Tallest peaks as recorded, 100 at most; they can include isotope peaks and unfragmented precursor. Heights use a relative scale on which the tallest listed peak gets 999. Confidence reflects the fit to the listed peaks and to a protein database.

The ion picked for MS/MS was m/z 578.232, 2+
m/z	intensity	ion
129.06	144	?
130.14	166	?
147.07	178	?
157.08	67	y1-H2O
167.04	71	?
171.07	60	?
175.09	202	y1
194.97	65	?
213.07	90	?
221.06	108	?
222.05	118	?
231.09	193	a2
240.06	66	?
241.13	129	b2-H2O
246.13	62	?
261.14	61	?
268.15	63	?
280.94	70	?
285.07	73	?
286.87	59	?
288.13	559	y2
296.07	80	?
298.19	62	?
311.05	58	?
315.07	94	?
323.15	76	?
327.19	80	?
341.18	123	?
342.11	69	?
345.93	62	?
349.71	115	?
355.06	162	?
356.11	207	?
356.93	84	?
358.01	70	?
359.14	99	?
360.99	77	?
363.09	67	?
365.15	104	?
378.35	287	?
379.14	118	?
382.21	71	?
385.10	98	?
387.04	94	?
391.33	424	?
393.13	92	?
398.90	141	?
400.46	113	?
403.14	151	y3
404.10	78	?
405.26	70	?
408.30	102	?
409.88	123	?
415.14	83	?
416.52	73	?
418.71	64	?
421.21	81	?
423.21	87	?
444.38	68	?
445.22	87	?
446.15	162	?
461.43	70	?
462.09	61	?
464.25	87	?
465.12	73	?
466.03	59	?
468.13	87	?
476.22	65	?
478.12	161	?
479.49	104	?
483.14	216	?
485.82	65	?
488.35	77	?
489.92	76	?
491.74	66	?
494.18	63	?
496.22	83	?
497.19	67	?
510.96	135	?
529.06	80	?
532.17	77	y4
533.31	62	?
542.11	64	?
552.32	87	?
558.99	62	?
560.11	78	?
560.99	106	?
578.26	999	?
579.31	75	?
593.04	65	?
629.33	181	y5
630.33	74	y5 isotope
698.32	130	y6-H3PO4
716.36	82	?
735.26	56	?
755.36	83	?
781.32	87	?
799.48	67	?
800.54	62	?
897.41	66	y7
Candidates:
* EETS[Phospho]PEDLR (medium, 80%)
* EET[Phospho]SPEDLR (very low, 15%)
Protein match: M-phase phosphoprotein 8 (Mphosph8, Q3TYA6) | Protein positions: 161-169 | Species: Mus musculus | Neutral mass: 1154.449 Da

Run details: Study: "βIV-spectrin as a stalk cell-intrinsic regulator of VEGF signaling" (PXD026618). The analysed material came from Mus musculus. The sample: material: endothelial cells; extract: phosphopeptide enrichment, Fe-NTA. For these measurements the instrument was Orbitrap Fusion Lumos. MS2 resolution: low (0.5 m/z tolerance).